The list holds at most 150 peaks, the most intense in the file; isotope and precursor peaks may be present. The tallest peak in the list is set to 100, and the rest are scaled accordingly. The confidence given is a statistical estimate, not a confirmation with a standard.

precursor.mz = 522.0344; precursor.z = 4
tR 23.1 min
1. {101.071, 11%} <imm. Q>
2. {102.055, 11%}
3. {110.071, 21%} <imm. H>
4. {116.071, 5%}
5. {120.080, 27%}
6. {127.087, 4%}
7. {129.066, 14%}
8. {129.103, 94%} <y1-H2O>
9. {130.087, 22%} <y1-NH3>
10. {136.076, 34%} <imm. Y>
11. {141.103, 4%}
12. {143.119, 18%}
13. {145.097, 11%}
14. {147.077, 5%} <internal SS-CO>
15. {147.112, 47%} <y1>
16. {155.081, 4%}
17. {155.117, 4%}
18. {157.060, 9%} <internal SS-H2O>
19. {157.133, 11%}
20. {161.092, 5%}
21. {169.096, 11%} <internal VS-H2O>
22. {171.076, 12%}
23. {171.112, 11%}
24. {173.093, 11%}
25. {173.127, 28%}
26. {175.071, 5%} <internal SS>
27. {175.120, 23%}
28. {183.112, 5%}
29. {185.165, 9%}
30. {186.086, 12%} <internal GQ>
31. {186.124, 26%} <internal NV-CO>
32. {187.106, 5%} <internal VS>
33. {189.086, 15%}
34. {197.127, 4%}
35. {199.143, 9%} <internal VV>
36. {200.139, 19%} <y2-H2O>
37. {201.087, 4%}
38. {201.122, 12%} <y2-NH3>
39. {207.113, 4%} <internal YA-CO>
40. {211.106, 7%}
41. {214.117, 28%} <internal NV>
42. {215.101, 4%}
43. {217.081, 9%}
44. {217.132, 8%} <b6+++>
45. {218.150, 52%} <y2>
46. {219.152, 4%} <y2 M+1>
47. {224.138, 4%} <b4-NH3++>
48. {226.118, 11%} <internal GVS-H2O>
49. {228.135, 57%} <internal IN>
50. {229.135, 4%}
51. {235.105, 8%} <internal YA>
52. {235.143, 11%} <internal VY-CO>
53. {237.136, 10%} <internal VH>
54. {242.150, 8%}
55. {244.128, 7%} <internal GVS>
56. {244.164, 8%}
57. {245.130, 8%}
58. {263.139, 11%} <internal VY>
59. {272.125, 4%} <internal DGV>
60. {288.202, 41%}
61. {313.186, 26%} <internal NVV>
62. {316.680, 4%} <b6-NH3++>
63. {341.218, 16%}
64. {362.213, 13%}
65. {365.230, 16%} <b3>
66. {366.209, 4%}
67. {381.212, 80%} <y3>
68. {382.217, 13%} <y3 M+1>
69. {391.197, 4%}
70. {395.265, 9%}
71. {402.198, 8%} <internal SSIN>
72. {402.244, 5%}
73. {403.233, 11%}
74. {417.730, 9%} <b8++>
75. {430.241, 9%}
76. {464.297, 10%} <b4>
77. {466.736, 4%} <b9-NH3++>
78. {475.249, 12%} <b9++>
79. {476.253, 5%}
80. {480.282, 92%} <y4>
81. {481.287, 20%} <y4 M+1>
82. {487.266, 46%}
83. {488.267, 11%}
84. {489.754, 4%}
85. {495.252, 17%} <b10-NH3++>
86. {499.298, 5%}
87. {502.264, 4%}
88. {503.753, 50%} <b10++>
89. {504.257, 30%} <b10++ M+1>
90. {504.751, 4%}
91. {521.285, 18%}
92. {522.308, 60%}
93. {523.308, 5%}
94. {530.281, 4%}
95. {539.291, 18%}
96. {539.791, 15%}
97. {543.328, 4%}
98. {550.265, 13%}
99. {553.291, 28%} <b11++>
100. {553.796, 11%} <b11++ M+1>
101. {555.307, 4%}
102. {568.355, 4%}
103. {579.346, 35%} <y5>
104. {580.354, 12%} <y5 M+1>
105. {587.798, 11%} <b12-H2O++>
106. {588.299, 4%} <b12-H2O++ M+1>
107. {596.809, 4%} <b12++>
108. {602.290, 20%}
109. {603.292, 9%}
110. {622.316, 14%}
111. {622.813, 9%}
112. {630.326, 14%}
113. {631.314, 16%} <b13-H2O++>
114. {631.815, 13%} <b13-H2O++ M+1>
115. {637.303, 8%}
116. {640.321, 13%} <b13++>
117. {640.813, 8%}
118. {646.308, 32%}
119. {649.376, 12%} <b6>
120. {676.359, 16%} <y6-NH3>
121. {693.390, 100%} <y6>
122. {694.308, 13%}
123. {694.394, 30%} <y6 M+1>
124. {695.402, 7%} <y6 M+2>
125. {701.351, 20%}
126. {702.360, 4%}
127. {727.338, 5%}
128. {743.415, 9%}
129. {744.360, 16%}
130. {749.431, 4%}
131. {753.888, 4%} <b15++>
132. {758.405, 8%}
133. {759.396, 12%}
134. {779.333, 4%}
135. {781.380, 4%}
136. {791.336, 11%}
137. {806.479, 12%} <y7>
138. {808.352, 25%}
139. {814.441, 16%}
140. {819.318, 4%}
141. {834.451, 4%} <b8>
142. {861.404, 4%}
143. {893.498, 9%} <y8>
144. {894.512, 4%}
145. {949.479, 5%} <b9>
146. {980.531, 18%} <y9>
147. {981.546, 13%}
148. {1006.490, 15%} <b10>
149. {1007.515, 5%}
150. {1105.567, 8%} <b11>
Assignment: KVHVGQGQDGVSSINVVYAK
Confidence: 99%
Not ruled out: n/a
Modifications: none | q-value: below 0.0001 | Protein's organism: Arabidopsis thaliana | Order not fixed by the main ion series: K1-H3, G5-Q6, G7-Q8

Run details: Sample origin: Arabidopsis thaliana. The proteins underwent trypsin digestion. Source instrument: Q Exactive Plus.